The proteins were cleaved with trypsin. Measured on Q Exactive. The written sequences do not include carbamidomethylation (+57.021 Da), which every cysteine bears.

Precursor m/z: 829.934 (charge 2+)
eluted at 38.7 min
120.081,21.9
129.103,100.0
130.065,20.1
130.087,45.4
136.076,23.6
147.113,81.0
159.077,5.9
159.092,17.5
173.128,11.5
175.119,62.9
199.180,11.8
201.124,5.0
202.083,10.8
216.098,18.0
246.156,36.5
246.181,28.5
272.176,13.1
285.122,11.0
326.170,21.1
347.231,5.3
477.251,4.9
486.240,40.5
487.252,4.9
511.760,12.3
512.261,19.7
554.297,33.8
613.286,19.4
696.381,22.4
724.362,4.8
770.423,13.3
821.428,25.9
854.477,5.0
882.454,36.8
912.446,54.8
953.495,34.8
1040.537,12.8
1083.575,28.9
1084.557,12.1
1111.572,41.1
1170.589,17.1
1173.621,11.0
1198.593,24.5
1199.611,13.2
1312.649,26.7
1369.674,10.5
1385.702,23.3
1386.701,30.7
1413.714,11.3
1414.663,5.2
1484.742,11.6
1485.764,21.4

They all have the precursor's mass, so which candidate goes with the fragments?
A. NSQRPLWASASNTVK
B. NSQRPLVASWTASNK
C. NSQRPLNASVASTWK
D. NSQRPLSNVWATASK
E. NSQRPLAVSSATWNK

Option A.

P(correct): 99%
Fragment matches: 129.103 -> y1-H2O, 130.087 -> y1-NH3, 147.113 -> y1, 159.077 -> AS internal, 159.092 -> imm. W, 173.128 -> TV-CO internal, 201.124 -> TV internal, 202.083 -> b2, 216.098 -> SQ internal, 246.181 -> y2, 347.231 -> y3, 477.251 -> b8++, 486.240 -> b4, 511.760 -> b9-H2O++, 512.261 -> b9-NH3++, 696.381 -> b6, 821.428 -> precursor-NH3++, 882.454 -> b7, 953.495 -> b8, 1040.537 -> b9, 1083.575 -> a10, 1111.572 -> b10, 1173.621 -> y11, 1198.593 -> b11, 1312.649 -> b12, 1385.702 -> a13, 1386.701 -> a13 isotope, 1413.714 -> b13